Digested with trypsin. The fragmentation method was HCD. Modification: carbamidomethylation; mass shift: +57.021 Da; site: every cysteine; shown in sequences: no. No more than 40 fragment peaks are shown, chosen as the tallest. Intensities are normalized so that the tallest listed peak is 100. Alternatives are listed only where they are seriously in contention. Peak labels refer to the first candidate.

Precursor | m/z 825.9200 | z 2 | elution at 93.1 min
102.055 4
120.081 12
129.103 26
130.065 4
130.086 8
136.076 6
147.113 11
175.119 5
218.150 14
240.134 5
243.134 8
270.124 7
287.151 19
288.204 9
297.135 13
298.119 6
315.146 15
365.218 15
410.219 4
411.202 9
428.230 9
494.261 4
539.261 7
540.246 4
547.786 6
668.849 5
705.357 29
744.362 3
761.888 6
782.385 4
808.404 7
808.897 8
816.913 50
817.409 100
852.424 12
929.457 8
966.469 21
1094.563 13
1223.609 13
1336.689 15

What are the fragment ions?
m/z 147.113: y1
m/z 218.150: y2
m/z 365.218: y3
m/z 494.261: y4
m/z 705.357: y6
m/z 852.424: y7
m/z 966.469: y8
m/z 1094.563: y9
m/z 547.786: y9++
m/z 1223.609: y10
m/z 1336.689: y11
m/z 668.849: y11++
m/z 761.888: y12++
m/z 315.146: b2
m/z 428.230: b3
m/z 129.103: y1-H2O
m/z 130.086: y1-NH3
m/z 297.135: b2-H2O
m/z 298.119: b2-NH3
m/z 410.219: b3-H2O
m/z 411.202: b3-NH3
m/z 539.261: b4-H2O
m/z 540.246: b4-NH3
m/z 782.385: b6-NH3
m/z 929.457: b7-NH3
m/z 287.151: a2
m/z 816.913: prec-H2O++
m/z 817.409: prec-NH3++
m/z 243.134: internal-LE
m/z 102.055: imm(E)
m/z 120.081: imm(F)

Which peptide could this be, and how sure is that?
QWLEKNFPNEFAK - 0.99